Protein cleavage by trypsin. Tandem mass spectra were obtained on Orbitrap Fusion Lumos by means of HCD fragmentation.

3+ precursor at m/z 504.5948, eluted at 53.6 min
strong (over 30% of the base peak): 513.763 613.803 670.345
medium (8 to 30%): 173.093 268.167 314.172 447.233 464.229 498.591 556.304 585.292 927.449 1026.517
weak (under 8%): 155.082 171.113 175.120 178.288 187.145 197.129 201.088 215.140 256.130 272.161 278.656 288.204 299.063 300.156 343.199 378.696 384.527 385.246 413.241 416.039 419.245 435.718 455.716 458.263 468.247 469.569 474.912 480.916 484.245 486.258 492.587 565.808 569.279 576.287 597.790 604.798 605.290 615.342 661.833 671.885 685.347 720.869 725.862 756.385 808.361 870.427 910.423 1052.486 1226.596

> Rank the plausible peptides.
ATLGE(me)VGNAEHMLR, 0.90

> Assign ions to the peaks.
613.803 = y(11)^2+; 670.345 = y(12)^2+; 513.763 = y(9)^2+; 927.449 = y(8); 464.229 = y(8)^2+; 173.093 = b(2); 498.591 = p-H2O^3+; 447.233 = y(12)^3+; 268.167 = b(3)-H2O; 585.292 = y(10)^2+; 1026.517 = y(9); 314.172 = int LGE(me); 556.304 = y(4); 201.088 = int GE(me); 187.145 = int TL-CO; 870.427 = y(7); 756.385 = b(8); 685.347 = y(5); 605.290 = y(11)-NH3^2+; 576.287 = y(10)-H2O^2+; 419.245 = y(3); 480.916 = y(13)^3+; 720.869 = y(13)^2+; 215.140 = int TL; 661.833 = y(12)-NH3^2+; 435.718 = y(7)^2+; 175.120 = y(1); 155.082 = b(2)-H2O; 288.204 = y(2); 300.156 = int GE(me)V; 604.798 = y(11)-H2O^2+; 343.199 = b(4); 468.247 = b(5)-H2O; 197.129 = int TL-H2O; 171.113 = int LG; 910.423 = y(8)-NH3; 455.716 = y(8)-NH3^2+; 378.696 = y(6)^2+; 486.258 = b(5); 413.241 = int LGE(me)V; 272.161 = int TLG; 278.656 = y(4)^2+; 1226.596 = y(11); 458.263 = a(5)